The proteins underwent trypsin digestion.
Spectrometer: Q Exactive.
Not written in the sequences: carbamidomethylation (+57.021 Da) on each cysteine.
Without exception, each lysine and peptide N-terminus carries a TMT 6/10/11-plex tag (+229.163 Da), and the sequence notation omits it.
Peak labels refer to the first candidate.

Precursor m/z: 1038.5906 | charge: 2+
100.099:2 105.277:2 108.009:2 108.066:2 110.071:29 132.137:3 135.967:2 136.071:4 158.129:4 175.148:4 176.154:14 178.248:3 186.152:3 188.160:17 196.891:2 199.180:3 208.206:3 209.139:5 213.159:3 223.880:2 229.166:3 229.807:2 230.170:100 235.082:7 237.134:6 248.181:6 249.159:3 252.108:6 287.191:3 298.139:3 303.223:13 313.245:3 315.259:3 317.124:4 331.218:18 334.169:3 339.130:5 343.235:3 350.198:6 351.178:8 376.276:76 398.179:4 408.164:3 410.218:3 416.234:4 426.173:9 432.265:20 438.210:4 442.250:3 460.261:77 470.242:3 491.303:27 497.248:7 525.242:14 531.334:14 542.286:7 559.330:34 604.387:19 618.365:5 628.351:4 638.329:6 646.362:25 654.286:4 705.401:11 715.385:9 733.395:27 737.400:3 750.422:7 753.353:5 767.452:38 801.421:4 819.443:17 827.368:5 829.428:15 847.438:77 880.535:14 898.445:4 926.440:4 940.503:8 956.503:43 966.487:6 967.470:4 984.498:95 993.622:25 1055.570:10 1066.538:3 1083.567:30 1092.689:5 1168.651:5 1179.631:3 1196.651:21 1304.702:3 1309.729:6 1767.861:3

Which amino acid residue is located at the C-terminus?
That is lysine (K).

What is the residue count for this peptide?
Length: 14 residues.

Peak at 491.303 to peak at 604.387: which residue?
The two peaks differ by 113.084; this matches leucine or isoleucine (L/I), residue mass 113.084.

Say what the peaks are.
{"y1 +K": 376.276, "y2 +D": 491.303, "y3 +L": 604.387, "y4 +Y": 767.452, "y5 +I": 880.535, "y6 +L": 993.622, "y7 +V": 1092.689, "b1 +T": 331.218, "b2 +E": 460.261, "b3 +V": 559.330, "b4 +S": 646.362, "b5 +S": 733.395, "b6 +N": 847.438, "b7 +H": 984.498, "b8 +V": 1083.567, "b8^2": 542.286, "b9 +L": 1196.651, "b10 +I": 1309.729, "y4-17": 750.422, "b2-18": 442.250, "b4-18": 628.351, "b5-18": 715.385, "b6-18": 829.428, "b7-18": 966.487, "b7-17": 967.470, "b8-17": 1066.538, "b9-17": 1179.631, "a1": 303.223, "a2": 432.265, "a3": 531.334, "a4": 618.365, "a5": 705.401, "a6": 819.443, "a7": 956.503, "a8": 1055.570, "a9": 1168.651, "internal-HV-28": 209.139, "internal-VL": 213.159, "internal-HV": 237.134, "internal-NH": 252.108, "internal-NHV": 351.178, "internal-SSNH": 426.173, "internal-SNHV": 438.210, "imm(H)": 110.071, "whole tag": 230.170}

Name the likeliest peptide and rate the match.
1. TEVSSNHVLIYLDK: 0.99

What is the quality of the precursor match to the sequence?
Calculated m/z: 1038.5907; error: -0.1 ppm.

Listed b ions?
b1, b2, b3, b4, b5, b6, b7, b8, b9 and b10.

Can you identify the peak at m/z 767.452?
At m/z 767.452 the ion is y4, which denotes the last 4 residues (YLDK), charge 1+.

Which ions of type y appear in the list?
y1, y2, y3, y4, y5, y6 and y7.